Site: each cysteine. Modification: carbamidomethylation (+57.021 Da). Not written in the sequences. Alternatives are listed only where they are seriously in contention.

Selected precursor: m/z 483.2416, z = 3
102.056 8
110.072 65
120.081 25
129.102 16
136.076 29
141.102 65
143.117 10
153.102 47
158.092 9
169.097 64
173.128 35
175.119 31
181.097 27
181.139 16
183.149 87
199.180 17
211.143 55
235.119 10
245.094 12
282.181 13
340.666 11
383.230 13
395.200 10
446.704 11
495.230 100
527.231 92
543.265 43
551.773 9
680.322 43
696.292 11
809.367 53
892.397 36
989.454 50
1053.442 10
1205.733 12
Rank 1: APLIPM[+15.9949]EHCTTR[+6.0201], leaning, 65% or APLIP[+15.9949]MEHCTTR[+6.0201], doubtful, 35%
Localization is not certain.
Protein: SPARC (SPARC, P09486)
Precursor neutral mass: 1446.703 Da
Explained peaks (first sequence):
E immonium 102.056
H immonium 110.072
a2 141.102
b2 169.097
y1 181.139
int PL-CO 183.149
int PL 211.143
int PM[+15.9949] 245.094
b3 282.181
y5 2+ 340.666
y3 383.230
y8-CH4SO 2+ 495.230
y8 2+ 527.231
y4 543.265
y5 680.322
y6 809.367
y7-CH4SO 892.397
y8-CH4SO 989.454

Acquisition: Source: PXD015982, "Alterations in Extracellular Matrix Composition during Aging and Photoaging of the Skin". The sample is from Homo sapiens. Sample details: material: skin, forearm (sun-exposed). Protein cleavage by trypsin. Note that the instrument was LTQ Orbitrap Velos.